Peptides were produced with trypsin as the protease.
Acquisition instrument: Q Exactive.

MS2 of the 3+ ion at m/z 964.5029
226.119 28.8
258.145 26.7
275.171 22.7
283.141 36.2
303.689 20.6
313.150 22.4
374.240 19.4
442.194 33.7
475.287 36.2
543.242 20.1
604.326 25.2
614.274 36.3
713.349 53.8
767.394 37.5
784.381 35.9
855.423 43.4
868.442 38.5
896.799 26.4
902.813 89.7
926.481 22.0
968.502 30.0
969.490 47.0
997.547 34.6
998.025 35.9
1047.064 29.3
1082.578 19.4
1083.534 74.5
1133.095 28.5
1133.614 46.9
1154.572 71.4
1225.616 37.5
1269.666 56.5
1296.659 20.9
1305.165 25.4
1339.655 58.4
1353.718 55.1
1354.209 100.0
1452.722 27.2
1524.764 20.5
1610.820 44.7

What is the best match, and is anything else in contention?
NAPAGSETAVAALKSALNAANTTYETVQK (prob. 99%)

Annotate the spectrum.
int PAG	226.119
y2-NH3	258.145
y2	275.171
b3	283.141
int PAGS	313.150
y3	374.240
int PAGSE	442.194
y4	475.287
int PAGSET	543.242
y5	604.326
y6	767.394
y7	868.442
y17^2	926.481
y8	969.490
y19^2	997.547
y20^2	1047.064
y21^2	1082.578
y9	1083.534
y22^2	1133.095
y10	1154.572
y11	1225.616
y25^2	1269.666
y26-NH3^2	1296.659
y26^2	1305.165
y12	1339.655
y27^2	1353.718
y27^2 13C	1354.209
y13	1452.722
y15	1610.820

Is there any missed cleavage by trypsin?
The sequence shows 1: after K14.

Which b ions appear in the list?
b3.